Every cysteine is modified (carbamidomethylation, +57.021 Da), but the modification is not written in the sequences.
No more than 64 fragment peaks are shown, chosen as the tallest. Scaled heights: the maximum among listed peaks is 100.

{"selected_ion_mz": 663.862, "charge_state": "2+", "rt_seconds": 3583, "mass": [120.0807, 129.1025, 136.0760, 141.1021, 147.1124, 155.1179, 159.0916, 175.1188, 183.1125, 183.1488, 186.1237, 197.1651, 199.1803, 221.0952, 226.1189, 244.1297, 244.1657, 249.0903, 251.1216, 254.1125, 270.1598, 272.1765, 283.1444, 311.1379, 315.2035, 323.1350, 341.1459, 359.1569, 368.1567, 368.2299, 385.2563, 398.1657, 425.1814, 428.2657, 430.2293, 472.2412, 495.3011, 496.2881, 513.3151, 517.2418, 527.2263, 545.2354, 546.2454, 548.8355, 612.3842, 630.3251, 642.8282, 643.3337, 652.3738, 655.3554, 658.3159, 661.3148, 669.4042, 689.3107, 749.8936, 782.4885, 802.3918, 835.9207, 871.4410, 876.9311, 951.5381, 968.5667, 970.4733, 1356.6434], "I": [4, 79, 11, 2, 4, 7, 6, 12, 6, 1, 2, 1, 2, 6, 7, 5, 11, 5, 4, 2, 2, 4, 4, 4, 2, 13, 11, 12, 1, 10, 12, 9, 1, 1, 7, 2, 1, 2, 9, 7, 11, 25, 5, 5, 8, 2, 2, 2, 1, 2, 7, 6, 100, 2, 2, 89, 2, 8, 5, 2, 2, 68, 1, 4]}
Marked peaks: y1 = 175.1188, y3 = 385.2563, y4 = 513.3151, y5 = 612.3842, y6 = 669.4042, y7 = 782.4885, y8 = 968.5667, y9 2+ = 548.8355, b3 = 359.1569, b4 = 545.2354, b5 = 658.3159, y3-NH3 = 368.2299, y4-H2O = 495.3011, y4-NH3 = 496.2881, y6-NH3 = 652.3738, y8-NH3 = 951.5381, b3-H2O = 341.1459, b4-H2O = 527.2263, a4 = 517.2418, a5 = 630.3251, prec-NH3 2+ = 655.3554, int. QP = 226.1189, int. DK = 244.1297, int. KWI = 428.2657, imm. W = 159.0916
Likeliest peptide: DDKWIGVQPIR
Conf.: 99%
PTMs: none
Chemical formula: C60H95N17O17
Calculated monoisotopic mass: 1325.7092 Da
Bonds covered: 8 of 10
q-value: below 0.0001

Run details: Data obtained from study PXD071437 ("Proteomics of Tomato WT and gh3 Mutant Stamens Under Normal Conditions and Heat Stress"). Sample from Solanum lycopersicum. Sample details: strain: Micro-Tom; material: stamens from 10 mm floral buds. Protease for the digest: trypsin. Recorded on Q Exactive.